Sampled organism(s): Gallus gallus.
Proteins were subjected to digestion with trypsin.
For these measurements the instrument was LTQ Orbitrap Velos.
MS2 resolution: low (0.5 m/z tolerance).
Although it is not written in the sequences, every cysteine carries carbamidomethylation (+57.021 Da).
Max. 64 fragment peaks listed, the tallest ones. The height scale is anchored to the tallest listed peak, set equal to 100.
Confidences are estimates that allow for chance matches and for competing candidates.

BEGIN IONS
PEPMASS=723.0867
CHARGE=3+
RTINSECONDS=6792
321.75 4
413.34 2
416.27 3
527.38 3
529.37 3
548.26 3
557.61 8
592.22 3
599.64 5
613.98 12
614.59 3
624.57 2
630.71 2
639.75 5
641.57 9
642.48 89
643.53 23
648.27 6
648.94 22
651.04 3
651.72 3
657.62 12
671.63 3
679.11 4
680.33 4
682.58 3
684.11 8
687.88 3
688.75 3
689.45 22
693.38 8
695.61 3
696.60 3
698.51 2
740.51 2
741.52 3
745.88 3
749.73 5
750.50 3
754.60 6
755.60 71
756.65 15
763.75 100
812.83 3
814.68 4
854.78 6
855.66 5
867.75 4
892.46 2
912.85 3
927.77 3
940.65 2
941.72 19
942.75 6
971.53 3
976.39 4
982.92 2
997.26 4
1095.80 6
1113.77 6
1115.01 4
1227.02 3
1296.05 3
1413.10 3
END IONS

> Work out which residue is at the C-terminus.
Arginine (R)

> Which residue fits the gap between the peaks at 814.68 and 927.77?
Gap: 113.09 | Match: leucine or isoleucine (L/I) | Residue mass: 113.08

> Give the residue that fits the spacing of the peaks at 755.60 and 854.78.
The gap equals 99.18 and corresponds to valine (V), which has a residue mass of 99.07.

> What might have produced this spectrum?
ITSVKVADLWLSVIPEAGLR
Certainty: confident, 99%

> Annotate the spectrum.
527.38: y5-H2O+; 529.37: b5+; 557.61: b10++; 613.98: b11++; 624.57: y6-H2O+; 642.48: y6+; 643.53: y6+ 13C; 657.62: b12++; 682.58: b7-NH3+; 755.60: y7+; 756.65: y7+ 13C; 763.75: b14++; 814.68: b8+; 854.78: y8+; 927.77: b9+; 940.65: b18++; 941.72: y9+; 942.75: y9+ 13C; 997.26: b19++; 1095.80: b10-H2O+; 1113.77: b10+; 1413.10: b13+